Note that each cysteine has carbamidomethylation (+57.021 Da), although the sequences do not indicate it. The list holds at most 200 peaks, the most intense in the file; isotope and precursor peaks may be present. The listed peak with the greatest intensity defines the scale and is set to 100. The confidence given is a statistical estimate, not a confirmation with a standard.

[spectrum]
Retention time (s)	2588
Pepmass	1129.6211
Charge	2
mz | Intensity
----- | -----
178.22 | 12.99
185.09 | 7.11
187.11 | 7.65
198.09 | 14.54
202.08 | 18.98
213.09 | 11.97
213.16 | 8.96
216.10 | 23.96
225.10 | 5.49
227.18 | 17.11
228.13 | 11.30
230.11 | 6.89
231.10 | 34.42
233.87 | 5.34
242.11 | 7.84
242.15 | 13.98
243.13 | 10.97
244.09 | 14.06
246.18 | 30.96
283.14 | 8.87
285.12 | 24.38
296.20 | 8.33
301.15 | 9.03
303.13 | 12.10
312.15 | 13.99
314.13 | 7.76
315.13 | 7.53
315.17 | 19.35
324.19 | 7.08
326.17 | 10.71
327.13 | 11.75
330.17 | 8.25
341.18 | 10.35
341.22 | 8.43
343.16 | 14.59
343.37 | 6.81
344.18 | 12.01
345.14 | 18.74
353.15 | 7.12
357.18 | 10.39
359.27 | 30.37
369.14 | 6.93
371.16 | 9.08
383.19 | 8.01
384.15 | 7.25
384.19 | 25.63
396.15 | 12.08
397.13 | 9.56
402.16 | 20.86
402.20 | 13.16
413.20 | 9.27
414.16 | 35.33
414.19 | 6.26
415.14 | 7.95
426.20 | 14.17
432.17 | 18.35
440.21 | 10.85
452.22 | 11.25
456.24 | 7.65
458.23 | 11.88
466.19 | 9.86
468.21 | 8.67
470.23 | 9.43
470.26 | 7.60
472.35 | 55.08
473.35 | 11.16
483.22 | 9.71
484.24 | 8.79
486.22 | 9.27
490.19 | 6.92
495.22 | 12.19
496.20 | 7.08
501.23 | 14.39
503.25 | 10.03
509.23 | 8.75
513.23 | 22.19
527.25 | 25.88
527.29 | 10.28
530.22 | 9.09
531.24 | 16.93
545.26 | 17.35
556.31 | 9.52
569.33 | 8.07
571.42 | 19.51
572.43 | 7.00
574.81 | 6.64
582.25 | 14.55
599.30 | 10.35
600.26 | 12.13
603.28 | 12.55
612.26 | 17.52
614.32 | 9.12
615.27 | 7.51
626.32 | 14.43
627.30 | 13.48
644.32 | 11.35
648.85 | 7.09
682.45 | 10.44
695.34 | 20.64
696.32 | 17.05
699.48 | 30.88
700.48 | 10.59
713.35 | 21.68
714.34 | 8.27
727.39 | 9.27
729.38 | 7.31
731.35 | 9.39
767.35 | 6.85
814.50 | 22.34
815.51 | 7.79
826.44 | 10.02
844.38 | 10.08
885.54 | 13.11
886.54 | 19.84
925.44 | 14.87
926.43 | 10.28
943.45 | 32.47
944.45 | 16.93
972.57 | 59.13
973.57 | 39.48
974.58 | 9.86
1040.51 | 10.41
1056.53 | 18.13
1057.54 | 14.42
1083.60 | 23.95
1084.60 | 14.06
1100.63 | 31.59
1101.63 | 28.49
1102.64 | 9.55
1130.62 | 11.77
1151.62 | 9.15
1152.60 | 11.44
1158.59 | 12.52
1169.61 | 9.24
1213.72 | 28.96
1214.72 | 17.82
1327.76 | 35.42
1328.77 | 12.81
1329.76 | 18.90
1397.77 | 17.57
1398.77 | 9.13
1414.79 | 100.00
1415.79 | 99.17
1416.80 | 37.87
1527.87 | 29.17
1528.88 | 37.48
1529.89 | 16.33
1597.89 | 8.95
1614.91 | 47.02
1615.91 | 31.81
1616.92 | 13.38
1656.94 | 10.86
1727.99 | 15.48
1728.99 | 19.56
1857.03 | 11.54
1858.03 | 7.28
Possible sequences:
  VSNTELSISNLQSADQVLLVK: 0.99
Chemical formula: C97H168N26O35
Error: +4.9 ppm
Share of listed intensity explained: 67%
Source protein: Conserved repeat domain protein (Fjoh_0805, A5FLT5)
Protein positions: 986-1006
Organism: Flavobacterium johnsoniae
Labelled peaks: 187.11 = b2 | 198.09 = internal-NT-H2O | 202.08 = internal-SN | 213.09 = internal-TE-H2O | 213.16 = internal-VL | 216.10 = internal-NT | 227.18 = internal-LL | 228.13 = internal-NL | 231.10 = internal-TE | 242.15 = internal-LQ | 243.13 = internal-EL | 244.09 = internal-DQ | 246.18 = y2 | 283.14 = b3-H2O | 285.12 = internal-SNT-H2O | 301.15 = b3 | 303.13 = internal-SNT | 312.15 = internal-ELS-H2O | 315.13 = internal-ADQ | 315.17 = internal-ISN | 326.17 = internal-TEL-H2O | 327.13 = internal-NTE-H2O | 330.17 = internal-ELS | 341.22 = internal-QVL | 343.16 = internal-DQV | 344.18 = internal-TEL | 345.14 = internal-NTE | 359.27 = y3 | 384.19 = b4-H2O | 402.16 = internal-QSAD | 402.20 = b4 | 432.17 = internal-SNTE | 456.24 = internal-DQVL | 458.23 = internal-NTEL | 472.35 = y4 | 473.35 = y4 iso1 | 503.25 = a5 | 513.23 = b5-H2O | 531.24 = b5 | 571.42 = y5 | 572.43 = y5 iso1 | 626.32 = b6-H2O | 627.30 = b6-NH3 | 644.32 = b6 | 682.45 = y6-NH3 | 699.48 = y6 | 700.48 = y6 iso1 | 713.35 = b7-H2O | 714.34 = b7-NH3 | 731.35 = b7 | 814.50 = y7 | 815.51 = y7 iso1 | 885.54 = y8 | 972.57 = y9 | 973.57 = y9 iso1 | 974.58 = y9 iso2 | 1083.60 = y10-NH3 | 1084.60 = y10-NH3 iso1 | 1100.63 = y10 | 1101.63 = y10 iso1 | 1102.64 = y10 iso2 | 1158.59 = b11 | 1213.72 = y11 | 1214.72 = y11 iso1 | 1327.76 = y12 | 1328.77 = y12 iso1 | 1397.77 = y13-NH3 | 1398.77 = y13-NH3 iso1 | 1414.79 = y13 | 1415.79 = y13 iso1 | 1416.80 = y13 iso2 | 1527.87 = y14 | 1528.88 = y14 iso1 | 1529.89 = y14 iso2 | 1597.89 = y15-NH3 | 1614.91 = y15 | 1615.91 = y15 iso1 | 1616.92 = y15 iso2 | 1727.99 = y16 | 1728.99 = y16 iso1 | 1857.03 = y17 | 1858.03 = y17 iso1

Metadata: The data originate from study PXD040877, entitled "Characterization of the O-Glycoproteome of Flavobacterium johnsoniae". organism=Flavobacterium johnsoniae UW101. The sample: strain: UW101; extract: SDS-PAGE gel bands, trypsin digest. Enzymatic digestion was performed using trypsin. Mass spectrometer used: Orbitrap Fusion Lumos.